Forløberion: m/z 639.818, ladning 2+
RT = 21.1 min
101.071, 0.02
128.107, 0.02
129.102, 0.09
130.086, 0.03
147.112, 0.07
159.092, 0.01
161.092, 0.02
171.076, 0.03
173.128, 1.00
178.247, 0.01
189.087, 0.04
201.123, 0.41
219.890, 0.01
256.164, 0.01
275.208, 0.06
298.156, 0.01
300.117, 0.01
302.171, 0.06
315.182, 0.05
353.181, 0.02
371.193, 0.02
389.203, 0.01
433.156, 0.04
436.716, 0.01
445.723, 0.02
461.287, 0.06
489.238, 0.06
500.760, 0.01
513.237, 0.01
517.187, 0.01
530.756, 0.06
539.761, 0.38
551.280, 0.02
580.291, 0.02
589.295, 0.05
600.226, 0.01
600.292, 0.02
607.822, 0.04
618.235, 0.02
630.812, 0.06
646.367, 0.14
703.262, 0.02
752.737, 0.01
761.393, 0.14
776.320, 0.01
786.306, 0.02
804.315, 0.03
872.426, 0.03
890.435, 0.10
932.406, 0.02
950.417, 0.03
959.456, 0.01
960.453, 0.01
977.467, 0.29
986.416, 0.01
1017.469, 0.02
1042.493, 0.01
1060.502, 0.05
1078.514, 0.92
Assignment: TVTSEDGQWKK
Reliability: 99%
Close rivals: none
Modifications: none
Formula: C55H87N15O20
Monoisotopic mass: 1277.6252 Da
Share of listed intensity explained: 91%
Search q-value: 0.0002
Measured neutral mass: 1277.621 Da
Cleavage: one end was not made by the enzyme
Peak labels: 147.112 y1+, 275.208 y2+, 461.287 y3+, 646.367 y5+, 761.393 y6+, 890.435 y7+, 445.723 y7++, 977.467 y8+, 489.238 y8++, 1078.514 y9+, 539.761 y9++, 589.295 y10++, 201.123 b2+, 302.171 b3+, 389.203 b4+, 129.102 y1-H2O+, 130.086 y1-NH3+, 872.426 y7-H2O+, 436.716 y7-H2O++, 959.456 y8-H2O+, 1060.502 y9-H2O+, 530.756 y9-H2O++, 580.291 y10-H2O++, 371.193 b4-H2O+, 986.416 b9-H2O+, 173.128 a2+, 630.812 precursor-H2O++, 161.092 internal-TS-CO, 171.076 internal-TS-H2O, 189.087 internal-TS, 315.182 internal-WK, 433.156 internal-TSED, 101.071 immonium Q, 159.092 immonium W, 960.453 y8-H2O+ M+1

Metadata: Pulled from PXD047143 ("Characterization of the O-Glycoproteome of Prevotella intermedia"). Species sampled: Prevotella intermedia ATCC 25611 = DSM 20706. Sample conditions: strain: ATCC 25611. Digest: trypsin. The experiment used Orbitrap Fusion Lumos as its mass spectrometer.